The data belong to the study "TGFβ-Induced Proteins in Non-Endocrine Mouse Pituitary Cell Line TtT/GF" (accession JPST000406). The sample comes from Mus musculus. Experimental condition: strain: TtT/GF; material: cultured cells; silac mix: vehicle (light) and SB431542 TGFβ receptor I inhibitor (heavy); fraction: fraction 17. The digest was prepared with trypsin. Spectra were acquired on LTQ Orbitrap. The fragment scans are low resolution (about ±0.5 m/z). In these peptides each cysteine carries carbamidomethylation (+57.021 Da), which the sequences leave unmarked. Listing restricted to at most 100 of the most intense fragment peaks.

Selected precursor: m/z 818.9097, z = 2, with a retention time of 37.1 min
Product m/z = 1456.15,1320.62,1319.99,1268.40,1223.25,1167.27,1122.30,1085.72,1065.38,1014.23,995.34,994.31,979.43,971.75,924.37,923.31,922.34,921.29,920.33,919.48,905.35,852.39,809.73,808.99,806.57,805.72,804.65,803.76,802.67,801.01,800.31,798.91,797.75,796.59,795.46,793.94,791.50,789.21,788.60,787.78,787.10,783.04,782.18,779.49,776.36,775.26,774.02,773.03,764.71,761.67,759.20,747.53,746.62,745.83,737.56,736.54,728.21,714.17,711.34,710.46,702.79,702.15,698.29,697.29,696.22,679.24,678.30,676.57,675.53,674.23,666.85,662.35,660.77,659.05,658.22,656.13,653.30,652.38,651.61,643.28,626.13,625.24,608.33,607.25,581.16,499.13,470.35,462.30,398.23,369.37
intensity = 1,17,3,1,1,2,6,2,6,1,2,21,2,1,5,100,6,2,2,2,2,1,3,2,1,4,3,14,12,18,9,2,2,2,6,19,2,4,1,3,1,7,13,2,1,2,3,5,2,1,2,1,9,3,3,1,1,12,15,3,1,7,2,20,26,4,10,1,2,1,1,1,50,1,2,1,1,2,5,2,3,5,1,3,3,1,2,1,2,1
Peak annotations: y6 (658.22), y9 (923.31), y10 (994.31), y11 (1065.38), y12 (1122.30), y14 (1320.62), y14(2+) (660.77), y15(2+) (711.34), b7 (643.28), b8 (714.17), b7-18 (625.24), b8-18 (696.22), p-18(2+) (809.73), y6 iso1 (659.05), y9 iso1 (924.37), y10 iso1 (995.34)
Top candidate: NTTPTGAAPPAGMTSTR(+6.02)
Certainty: confident, 99%
Close rivals: n/a
Modifications: a heavy SILAC label on R17 | Monoisotopic mass: 1635.7982 Da | Bonds covered: 7 of 16 | Organism: Mus musculus | Observed mass: 1635.805 Da | Order not fixed by the main ion series: N1-T2, P4-T5, P9-A11, G12-R17